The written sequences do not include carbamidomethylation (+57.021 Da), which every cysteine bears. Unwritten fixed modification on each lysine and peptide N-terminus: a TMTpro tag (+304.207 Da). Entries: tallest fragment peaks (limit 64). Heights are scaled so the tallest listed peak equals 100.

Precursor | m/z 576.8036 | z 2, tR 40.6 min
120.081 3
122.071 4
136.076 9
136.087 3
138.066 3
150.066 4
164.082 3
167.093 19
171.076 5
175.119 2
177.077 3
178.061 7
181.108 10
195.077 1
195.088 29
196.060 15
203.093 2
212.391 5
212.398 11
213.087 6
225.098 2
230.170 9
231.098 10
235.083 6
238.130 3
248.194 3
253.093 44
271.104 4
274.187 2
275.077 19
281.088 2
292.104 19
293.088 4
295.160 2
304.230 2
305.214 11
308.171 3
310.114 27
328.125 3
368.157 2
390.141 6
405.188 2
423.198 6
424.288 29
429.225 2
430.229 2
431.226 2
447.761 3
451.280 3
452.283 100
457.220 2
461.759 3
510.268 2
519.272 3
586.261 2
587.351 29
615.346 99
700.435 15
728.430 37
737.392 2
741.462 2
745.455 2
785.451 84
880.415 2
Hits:
- FYIGHDP: uncertain, 55%
Precursor neutral mass: 1151.593 Da
Fragment annotation: 231.10 -> y2; 368.16 -> y3; 452.28 -> b1; 615.35 -> b2; 728.43 -> b3; 785.45 -> b4; 461.76 -> b5^2; 519.27 -> b6^2; 213.09 -> y2-18; 510.27 -> b6-18^2; 424.29 -> a1; 587.35 -> a2; 700.44 -> a3; 167.09 -> internal GH-28; 195.09 -> internal GH; 225.10 -> internal HD-28; 253.09 -> internal HD; 308.17 -> internal IGH; 310.11 -> internal GHD; 423.20 -> internal IGHD; 120.08 -> Imm-F; 136.08 -> Imm-Y; 305.21 -> whole tag

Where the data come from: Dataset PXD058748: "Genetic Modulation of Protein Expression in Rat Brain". Sample species: Rattus norvegicus. Sample conditions: material: whole brain. The proteins were cleaved with trypsin. Mass spectrometer: Orbitrap Fusion. Fragmentation method: HCD.